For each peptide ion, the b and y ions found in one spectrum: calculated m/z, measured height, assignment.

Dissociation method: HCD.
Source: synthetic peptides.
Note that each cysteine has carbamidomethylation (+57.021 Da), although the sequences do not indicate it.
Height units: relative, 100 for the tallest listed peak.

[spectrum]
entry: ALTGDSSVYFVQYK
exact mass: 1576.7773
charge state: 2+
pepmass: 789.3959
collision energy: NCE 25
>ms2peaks
[147.1128,9][y1]  [185.1284,53][b2]  [286.1761,24][b3]
[310.1761,27][y2]  [343.1976,3][b4]  [438.2347,35][y3]
[458.2245,11][b5]  [517.2713,2][y8^2]  [537.3031,29][y4]
[545.2566,9][b6]  [632.2886,5][b7]  [646.8115,1][y11^2]
[684.3715,41][y5]  [697.3353,54][y12^2]  [731.3570,8][b8]
[753.8774,8][y13^2]  [847.4349,100][y6]  [894.4203,5][b9]
[946.5033,36][y7]  [1033.5353,41][y8]  [1041.4888,4][b10]
[1120.5674,43][y9]  [1140.5571,4][b11]  [1235.5942,25][y10]
[1268.6157,3][b12]  [1292.6157,59][y11]  [1393.6635,64][y12]

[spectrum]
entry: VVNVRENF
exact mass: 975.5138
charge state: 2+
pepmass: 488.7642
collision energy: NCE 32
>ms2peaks
[166.0863,4][y1]  [199.1441,15][b2]  [313.1870,4][b3]
[565.2729,6][y4]  [568.3566,1][b5]  [664.3413,10][y5]
[778.3842,100][y6]  [811.4421,3][b7]  [877.4526,23][y7]

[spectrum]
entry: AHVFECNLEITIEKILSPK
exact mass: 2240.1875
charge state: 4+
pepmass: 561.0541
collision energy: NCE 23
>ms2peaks
[209.1033,2][b2]  [292.6450,2][b5^2]  [308.1717,4][b3]
[331.1976,3][y3]  [372.6603,4][b6^2]  [381.2445,2][y10^3]
[429.6818,9][b7^2]  [455.2401,8][b4]  [461.9534,8][y12^3]
[464.2973,4][y8^2]  [486.2238,11][b8^2]  [499.9677,2][y13^3]
[514.8212,25][y9^2]  [550.7451,2][b9^2]  [553.3113,4][y14^3]
[571.3632,66][y10^2]  [584.2827,15][b5]  [635.8845,100][y11^2]
[645.3483,2][y16^3]  [692.4265,29][y12^2]  [744.3134,8][b6]
[749.4480,19][y13^2]  [814.5033,2][y7]  [829.4633,3][y14^2]
[858.3563,23][b7]  [971.4404,2][b8]  [1028.6350,2][y9]

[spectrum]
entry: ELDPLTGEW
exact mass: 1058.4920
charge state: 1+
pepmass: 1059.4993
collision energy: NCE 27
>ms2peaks
[205.0972,2][y1]  [334.1397,3][y2]  [358.1609,8][b3]
[455.2137,8][b4]  [492.2089,18][y4]  [568.2977,20][b5]
[605.2930,2][y5]  [669.3454,41][b6]  [702.3457,100][y6]
[726.3668,21][b7]  [817.3727,13][y7]  [855.4094,62][b8]

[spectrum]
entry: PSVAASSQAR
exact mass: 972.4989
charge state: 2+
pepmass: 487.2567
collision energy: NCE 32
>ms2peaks
[175.1190,20][y1]  [185.0921,41][b2]  [284.1605,15][b3]
[355.1976,5][b4]  [461.2467,10][y4]  [548.2787,28][y5]
[619.3158,48][y6]  [690.3529,100][y7]  [789.4213,55][y8]
[876.4534,63][y9]

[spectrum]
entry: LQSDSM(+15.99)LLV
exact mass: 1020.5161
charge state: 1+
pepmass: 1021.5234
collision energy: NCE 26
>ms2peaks
[242.1499,9][b2]  [329.1819,3][b3]  [344.2544,2][y3]
[444.2089,9][b4]  [491.2898,5][y4]  [531.2409,8][b5]
[578.3218,5][y5]  [678.2763,50][b6]  [780.3808,14][y7]
[791.3604,100][b7]  [904.4445,80][b8]  [908.4393,3][y8]

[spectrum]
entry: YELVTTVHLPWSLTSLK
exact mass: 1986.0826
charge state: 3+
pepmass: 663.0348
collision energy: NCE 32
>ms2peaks
[147.1128,10][y1]  [260.1969,6][y2]  [293.1132,100][b2]
[347.2289,8][y3]  [406.1973,21][b3]  [448.2766,6][y4]
[466.2660,11][y8^2]  [472.2478,3][b8^2]  [591.3375,11][y10^2]
[640.8717,3][y11^2]  [648.3926,9][y6]  [691.3956,6][y12^2]
[741.9194,36][y13^2]  [791.4536,19][y14^2]  [834.4720,4][y7]
[847.9956,34][y15^2]  [912.5169,12][y16^2]  [931.5247,95][y8]
[1044.6088,22][y9]  [1181.6677,28][y10]  [1482.8315,4][y13]

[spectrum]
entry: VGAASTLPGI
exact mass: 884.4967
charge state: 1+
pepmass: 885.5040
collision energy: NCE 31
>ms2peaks
[157.0972,1][b2]  [189.1234,1][y2]  [228.1343,14][b3]
[286.1761,100][y3]  [299.1714,35][b4]  [386.2034,8][b5]
[399.2602,31][y4]  [487.2511,13][b6]  [600.3351,28][b7]
[697.3879,2][b8]  [754.4094,2][b9]

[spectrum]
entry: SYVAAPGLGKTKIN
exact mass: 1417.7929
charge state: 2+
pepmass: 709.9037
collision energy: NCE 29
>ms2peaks
[133.0608,3][y1]  [246.1448,4][y2]  [251.1026,33][b2]
[350.1711,33][b3]  [421.2082,31][b4]  [464.2847,26][y9^2]
[492.2453,20][b5]  [499.8033,11][y10^2]  [535.3218,6][y11^2]
[584.8561,12][y12^2]  [643.8770,7][b13^2]  [660.4039,7][y6]
[773.4880,3][y7]  [830.5094,5][y8]  [927.5622,100][y9]
[998.5993,15][y10]  [1069.6365,19][y11]  [1168.7048,4][y12]
[1173.6626,4][b12]

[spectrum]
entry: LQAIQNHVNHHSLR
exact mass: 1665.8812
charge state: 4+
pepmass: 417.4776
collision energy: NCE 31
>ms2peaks
[175.1190,54][y1]  [242.1499,62][b2]  [256.6506,78][y4^2]
[288.2030,8][y2]  [313.1870,22][b3]  [325.1801,34][y5^2]
[375.2350,100][y3]  [382.2015,24][y6^2]  [414.5464,12][y10^3]
[431.7357,34][y7^2]  [452.2411,50][y11^3]  [475.9201,50][y12^3]
[500.2652,92][y8^2]  [512.2939,100][y4]  [557.2867,90][y9^2]
[621.3160,94][y10^2]  [649.3528,26][y5]  [677.8580,44][y11^2]
[713.3765,6][y12^2]  [763.3958,90][y6]  [862.4642,46][y7]

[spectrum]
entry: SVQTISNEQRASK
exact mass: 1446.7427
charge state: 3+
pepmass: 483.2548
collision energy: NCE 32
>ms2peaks
[147.1128,15][y1]  [187.1077,59][b2]  [234.1448,12][y2]
[295.1745,2][y5^2]  [305.1819,7][y3]  [315.1663,10][b3]
[359.6957,2][y6^2]  [416.2140,2][b4]  [416.7172,17][y7^2]
[460.2332,100][y8^2]  [461.2831,5][y4]  [516.7753,44][y9^2]
[567.2991,80][y10^2]  [572.2913,7][b10^2]  [589.3416,24][y5]
[631.3284,80][y11^2]  [651.3259,24][b12^2]  [718.3842,15][y6]
[832.4272,22][y7]  [919.4592,85][y8]  [1032.5432,22][y9]
[1133.5909,5][y10]  [1143.5753,2][b10]